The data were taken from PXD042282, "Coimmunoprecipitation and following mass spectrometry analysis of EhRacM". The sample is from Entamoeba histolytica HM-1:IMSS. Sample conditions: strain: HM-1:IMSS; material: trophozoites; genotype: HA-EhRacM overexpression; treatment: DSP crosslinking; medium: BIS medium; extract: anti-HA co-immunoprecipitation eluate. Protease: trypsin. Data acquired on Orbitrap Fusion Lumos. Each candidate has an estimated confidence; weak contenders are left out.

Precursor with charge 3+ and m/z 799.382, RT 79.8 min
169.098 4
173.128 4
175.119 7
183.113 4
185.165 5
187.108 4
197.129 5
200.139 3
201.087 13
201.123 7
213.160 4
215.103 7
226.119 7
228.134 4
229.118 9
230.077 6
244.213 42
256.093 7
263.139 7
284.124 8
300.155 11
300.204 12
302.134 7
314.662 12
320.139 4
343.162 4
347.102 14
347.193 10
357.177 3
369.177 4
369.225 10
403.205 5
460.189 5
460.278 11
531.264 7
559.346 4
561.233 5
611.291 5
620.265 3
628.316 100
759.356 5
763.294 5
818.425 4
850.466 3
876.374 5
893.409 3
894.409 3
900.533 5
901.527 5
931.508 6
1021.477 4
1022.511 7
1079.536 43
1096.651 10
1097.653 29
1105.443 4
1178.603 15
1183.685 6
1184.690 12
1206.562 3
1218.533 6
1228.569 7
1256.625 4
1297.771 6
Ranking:
1. DAC(cam)LTSDIDNLVGGDQYVIAEK	99%
Modifications: carbamidomethylation on C3; Monoisotopic mass: 2395.1213 Da; Explained intensity: 26%; Bond coverage: 13 of 21; Observed mass: 2395.124 Da; Order taken from the database: D1-C3, S6-D7, D9-N10, G14-D15, Q16-Y17, A20-K22
What each peak is: internal GGD = 230.077; internal IDN = 343.162; b3 = 347.102; y3 = 347.193; b4 = 460.189; y4 = 460.278; y10-H2O^2 = 531.264; y5 = 559.346; b5 = 561.233; b7 = 763.294; y7 = 850.466; b8 = 876.374; y9 = 1022.511; y10 = 1079.536; b10 = 1105.443; y11 = 1178.603; b11 = 1218.533